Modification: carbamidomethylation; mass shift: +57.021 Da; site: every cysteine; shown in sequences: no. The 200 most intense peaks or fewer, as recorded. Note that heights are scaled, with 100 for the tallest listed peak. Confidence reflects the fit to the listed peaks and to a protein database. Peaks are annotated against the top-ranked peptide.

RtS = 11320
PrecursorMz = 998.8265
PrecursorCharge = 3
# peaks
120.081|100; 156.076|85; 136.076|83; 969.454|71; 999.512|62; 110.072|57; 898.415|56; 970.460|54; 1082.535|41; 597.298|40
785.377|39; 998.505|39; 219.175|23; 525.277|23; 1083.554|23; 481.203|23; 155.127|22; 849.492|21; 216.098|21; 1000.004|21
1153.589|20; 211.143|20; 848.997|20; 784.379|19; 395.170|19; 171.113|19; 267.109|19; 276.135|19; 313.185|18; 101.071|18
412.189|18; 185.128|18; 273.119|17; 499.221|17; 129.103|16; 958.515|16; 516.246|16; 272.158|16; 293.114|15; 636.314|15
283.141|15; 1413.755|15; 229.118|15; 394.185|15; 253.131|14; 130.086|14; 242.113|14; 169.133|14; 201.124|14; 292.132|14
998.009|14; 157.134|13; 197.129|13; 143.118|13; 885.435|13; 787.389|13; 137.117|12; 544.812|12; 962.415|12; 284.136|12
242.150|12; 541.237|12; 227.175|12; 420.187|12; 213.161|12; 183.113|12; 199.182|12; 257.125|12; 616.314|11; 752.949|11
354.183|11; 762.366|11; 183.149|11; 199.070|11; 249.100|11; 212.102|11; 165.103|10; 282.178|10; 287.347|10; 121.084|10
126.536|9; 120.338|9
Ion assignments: 101.07 is immonium Q | 110.07 is immonium H | 120.08 is immonium F | 121.08 is immonium F isotope | 136.08 is immonium Y | 143.12 is int(AV-CO) | 156.08 is y1 | 157.13 is int(AL-CO) | 171.11 is int(AV) | 185.13 is int(AL) | 199.07 is b2-NH3 | 216.10 is b2 | 242.15 is int(QL) | 257.13 is int(QQ) | 267.11 is y2-NH3 | 272.16 is int(TAV) | 273.12 is b3 | 276.14 is int(FQ) | 284.14 is y2 | 292.13 is int(QY) | 313.19 is int(QAL) | 394.19 is y3-H2O | 395.17 is y3-NH3 | 412.19 is y3 | 420.19 is int(QYQ) | 499.22 is b6-NH3 | 516.25 is b6 | 525.28 is y4 | 597.30 is b7-H2O | 636.31 is y5-NH3 | 762.37 is b8 | 784.38 is y6 | 898.42 is y7 | 969.45 is y8 | 970.46 is y8 isotope | 1082.54 is y9 | 1153.59 is y10
ID: TNGATAVFNTGIFQYQQALANMQLQQH
Certainty: 99%
Other possibilities: none close
Mods: none
Calculated mass: 2993.4454 Da
Precursor error: +4.1 ppm
Share of listed intensity explained: 58%
Backbone bonds with an ion: 13 of 26
Protein match: Muscleblind-like protein 1 (MBNL1, Q9NR56)
Position in protein: 306-332
Neutral mass: 2993.458 Da
Order not fixed by the main ion series: T1-N2, A4-A6, V7-F8, N9-Q17, M22-Q23

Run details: The sample comes from Homo sapiens. The fragmentation method was HCD.